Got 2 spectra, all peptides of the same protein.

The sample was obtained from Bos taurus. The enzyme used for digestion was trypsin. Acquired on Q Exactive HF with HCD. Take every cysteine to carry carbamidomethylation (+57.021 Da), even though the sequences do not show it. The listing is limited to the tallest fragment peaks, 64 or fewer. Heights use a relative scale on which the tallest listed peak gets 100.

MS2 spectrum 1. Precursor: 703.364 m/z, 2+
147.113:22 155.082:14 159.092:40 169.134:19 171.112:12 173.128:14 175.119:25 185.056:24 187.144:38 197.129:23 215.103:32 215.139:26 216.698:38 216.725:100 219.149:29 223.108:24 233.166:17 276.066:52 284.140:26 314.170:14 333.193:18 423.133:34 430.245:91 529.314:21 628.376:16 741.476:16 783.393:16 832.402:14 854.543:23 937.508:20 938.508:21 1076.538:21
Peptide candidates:
- CDFEILVVPWK	near certain
Peaks accounted for:
430.245	y3
276.066	b2
159.092	imm. W
423.133	b3
854.543	y7
147.113	y1
529.314	y4
333.193	y2
628.376	y5
741.476	y6

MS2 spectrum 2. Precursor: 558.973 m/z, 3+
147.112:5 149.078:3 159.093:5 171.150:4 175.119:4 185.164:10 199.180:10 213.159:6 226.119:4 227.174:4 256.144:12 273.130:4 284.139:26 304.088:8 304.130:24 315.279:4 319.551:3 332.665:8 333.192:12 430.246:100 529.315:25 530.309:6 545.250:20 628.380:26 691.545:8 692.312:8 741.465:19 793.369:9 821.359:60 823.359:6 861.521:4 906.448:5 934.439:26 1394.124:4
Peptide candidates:
- LRCDFEILVVPWK	near certain
Peaks accounted for:
430.246	y3
821.359	b6
284.139	PW internal
934.439	b7
628.380	y5
529.315	y4
545.250	b4
741.465	y6
333.192	y2
256.144	PW-CO internal
199.180	IL-CO internal
185.164	LV-CO internal
793.369	a6
692.312	b5
213.159	LV internal
159.093	imm. W
906.448	a7
147.112	y1
227.174	IL internal
273.130	b4^2

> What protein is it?
Cystatin E/M (CST6, Q5DPW9).

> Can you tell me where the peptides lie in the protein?
LRCDFEILVVPWK (124-136), CDFEILVVPWK (126-136).

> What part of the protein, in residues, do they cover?
Together they cover 13 out of 149 residues (9%).